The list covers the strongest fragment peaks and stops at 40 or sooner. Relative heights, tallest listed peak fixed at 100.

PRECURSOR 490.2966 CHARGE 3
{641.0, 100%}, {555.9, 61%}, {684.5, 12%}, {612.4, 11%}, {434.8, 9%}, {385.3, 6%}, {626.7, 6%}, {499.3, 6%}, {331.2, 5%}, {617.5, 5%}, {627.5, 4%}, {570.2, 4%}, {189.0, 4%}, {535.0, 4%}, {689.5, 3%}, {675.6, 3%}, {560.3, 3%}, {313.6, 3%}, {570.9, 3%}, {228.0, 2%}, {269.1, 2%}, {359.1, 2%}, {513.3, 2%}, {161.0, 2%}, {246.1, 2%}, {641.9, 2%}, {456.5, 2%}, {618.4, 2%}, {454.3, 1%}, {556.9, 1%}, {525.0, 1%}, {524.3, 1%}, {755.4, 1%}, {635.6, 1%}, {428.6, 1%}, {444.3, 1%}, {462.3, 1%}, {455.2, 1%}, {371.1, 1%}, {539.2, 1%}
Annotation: 641.0 = y11++; 555.9 = y9++; 684.5 = y12++; 612.4 = y10++; 434.8 = y7++; 385.3 = y3; 499.3 = y8++; 331.2 = a4; 189.0 = b2; 675.6 = y12-H2O++; 228.0 = b3-H2O; 359.1 = b4; 513.3 = y4; 755.4 = y6
ID: TSGIIEIEIKPLR
P(correct): 99%
Chemical formula: C66H117N17O20
Calculated monoisotopic mass: 1467.8661 Da
Intensity explained: 79%
Bonds covered: 9 of 12
Precursor neutral mass: 1467.868 Da
Residues the ladder does not order: E8-I9, P11-R13

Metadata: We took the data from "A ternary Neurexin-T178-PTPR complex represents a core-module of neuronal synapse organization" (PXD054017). The study covers Mus musculus and Rattus norvegicus. Sample details: material: brain membrane fraction; treatment: affinity purification with anti-NRX1-3; method: Orbitrap Elite, CID top10. The protease used was trypsin. Fragmentation = CID. Fragment m/z values are accurate only to about 0.5.